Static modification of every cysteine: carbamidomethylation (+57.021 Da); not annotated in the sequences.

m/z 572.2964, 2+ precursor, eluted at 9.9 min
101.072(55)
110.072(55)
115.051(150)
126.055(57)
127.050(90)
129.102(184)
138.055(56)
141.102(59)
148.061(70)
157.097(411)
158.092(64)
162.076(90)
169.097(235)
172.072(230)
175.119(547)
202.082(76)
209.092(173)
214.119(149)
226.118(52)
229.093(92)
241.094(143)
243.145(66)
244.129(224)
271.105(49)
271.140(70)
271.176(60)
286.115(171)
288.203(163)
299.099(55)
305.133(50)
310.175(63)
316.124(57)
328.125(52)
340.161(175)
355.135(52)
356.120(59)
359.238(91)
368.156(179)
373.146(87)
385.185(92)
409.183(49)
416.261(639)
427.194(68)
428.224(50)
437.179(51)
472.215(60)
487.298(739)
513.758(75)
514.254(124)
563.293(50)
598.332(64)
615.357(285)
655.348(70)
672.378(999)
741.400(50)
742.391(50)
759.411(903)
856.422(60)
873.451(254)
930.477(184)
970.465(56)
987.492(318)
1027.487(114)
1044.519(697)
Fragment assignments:
175.12: y1+ +R
288.20: y2+ +I
359.24: y3+ +A
416.26: y4+ +G
487.30: y5+ +A
615.36: y6+ +Q
672.38: y7+ +G
759.41: y8+ +S
873.45: y9+ +N
930.48: y10+ +G
987.49: y11+ +G
1044.52: y12+ +G
157.10: b2+ +VG
214.12: b3+ +G
271.14: b4+ +G
385.19: b5+ +N
472.22: b6+ +S
158.09: y1-NH3+
271.18: y2-NH3+
598.33: y6-NH3+
655.35: y7-NH3+
741.40: y8-H2O+
856.42: y9-NH3+
428.22: y9-H2O++
970.47: y11-NH3+
1027.49: y12-NH3+
513.76: y12-H2O++
514.25: y12-NH3++
368.16: b5-NH3+
129.10: a2+
243.15: a4+
563.29: p-H2O++
115.05: internal GG
172.07: internal GN
202.08: internal NS
229.09: internal GGN
286.12: internal GGGN
316.12: internal GGNS
101.07: immonium Q
Peptide matches:
1. VGGGNSGQAGAIR (almost certain)
Mods: none
Elemental formula: C45H78N18O17
Monoisotopic mass: 1142.5792 Da
Error: -0.9 ppm
Share of listed intensity explained: 80%
Cleavages seen: 12 of 12
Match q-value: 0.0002
Precursor neutral mass: 1142.578 Da
Stretches of unproven order: none

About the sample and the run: Digestion of the proteins employed trypsin. The spectra come from Q Exactive HF, and fragmentation was by HCD.